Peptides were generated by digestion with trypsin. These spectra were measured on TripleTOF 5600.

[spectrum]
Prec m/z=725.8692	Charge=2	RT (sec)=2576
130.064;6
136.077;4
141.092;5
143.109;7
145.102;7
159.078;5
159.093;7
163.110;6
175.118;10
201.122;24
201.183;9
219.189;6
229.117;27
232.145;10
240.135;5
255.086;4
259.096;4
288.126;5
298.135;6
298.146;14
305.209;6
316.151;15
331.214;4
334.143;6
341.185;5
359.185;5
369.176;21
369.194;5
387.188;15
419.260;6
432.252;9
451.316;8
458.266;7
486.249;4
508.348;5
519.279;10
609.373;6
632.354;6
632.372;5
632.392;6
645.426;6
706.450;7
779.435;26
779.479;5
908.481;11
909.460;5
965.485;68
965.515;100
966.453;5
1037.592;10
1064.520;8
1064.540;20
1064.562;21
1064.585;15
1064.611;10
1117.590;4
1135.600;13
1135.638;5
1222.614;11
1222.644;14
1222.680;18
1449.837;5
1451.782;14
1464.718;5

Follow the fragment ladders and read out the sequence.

Neutral mass 1449.724 Da (precursor m/z 725.8692, 2+).

The y series is read from the C-terminus and starts from water plus a proton (19.018):
y1 175.118: +156.100 = R
y2 232.145: +57.027 = G
y3 331.214: +99.069 = V
y4 432.252: +101.038 = T
y5 519.279: +87.027 = S
y6 632.372: +113.093 = L/I
y7 779.435: +147.063 = F
y8 908.481: +129.046 = E
y9 965.515: +57.034 = G
y ion 1222.644: +257.129 = a gap consistent with A + W, or R + T
End of the y ladder to MH+: 228.09 = a gap consistent with M + P, or N + N

Take a proton (1.007) as the start and read the b series from the N-terminus:
b2 229.117: +228.110 = a gap consistent with D + L/I, or E + V, or M + P
b3 316.151: +87.034 = S
b4 387.188: +71.037 = A
b5 486.249: +99.061 = V

Sequence with mass gaps: [228.110]SAVGEFLSTVGR. Each L may be isoleucine.

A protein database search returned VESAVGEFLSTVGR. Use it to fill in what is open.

228.110 Da is VE, whose residues add up to 228.111.
Its calculated mass is 1449.746 Da, and the precursor gives 1449.724.

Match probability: 99%
What each peak is:
y1: 175.118
a2: 201.122
b2: 229.117
y2: 232.145
b3-H2O: 298.135
b3: 316.151
y3: 331.214
b4-H2O: 369.176
b4: 387.188
y4: 432.252
b5: 486.249
y5: 519.279
y6: 632.372
y7: 779.435
y8: 908.481
y9: 965.515
y10: 1064.562
y11-H2O: 1117.590
y11: 1135.600
y12: 1222.644